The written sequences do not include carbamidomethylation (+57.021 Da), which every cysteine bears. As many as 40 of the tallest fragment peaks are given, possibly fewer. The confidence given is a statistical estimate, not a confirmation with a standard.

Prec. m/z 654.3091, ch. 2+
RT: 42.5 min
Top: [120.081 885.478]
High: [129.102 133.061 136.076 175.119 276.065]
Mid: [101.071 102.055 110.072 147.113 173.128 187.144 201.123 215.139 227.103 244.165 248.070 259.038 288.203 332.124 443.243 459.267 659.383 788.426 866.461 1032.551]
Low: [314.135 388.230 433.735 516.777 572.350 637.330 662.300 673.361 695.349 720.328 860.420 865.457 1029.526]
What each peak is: 102.055 [imm. E], 120.081 [imm. F], 173.128 [int. SL-CO], 175.119 [y1], 201.123 [int. SL], 227.103 [int. PE], 248.070 [a2], 276.065 [b2], 314.135 [int. PES], 388.230 [y3], 443.243 [y8²⁺], 459.267 [y4], 516.777 [y9²⁺], 572.350 [y5], 659.383 [y6], 788.426 [y7], 885.478 [y8], 1032.551 [y9]
Proposed peptide: DCFPESLAVNR (almost certain, 99%)
Calculated mass: 1306.5976 Da; Precursor mass error: +4.6 ppm; Share of listed intensity explained: 60%; Cleavages seen: 8 of 10; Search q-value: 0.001; Residues the ladder does not order: D1-C2, V9-N10

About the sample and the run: Digestion protease: trypsin. MS/MS acquired on Q Exactive HF.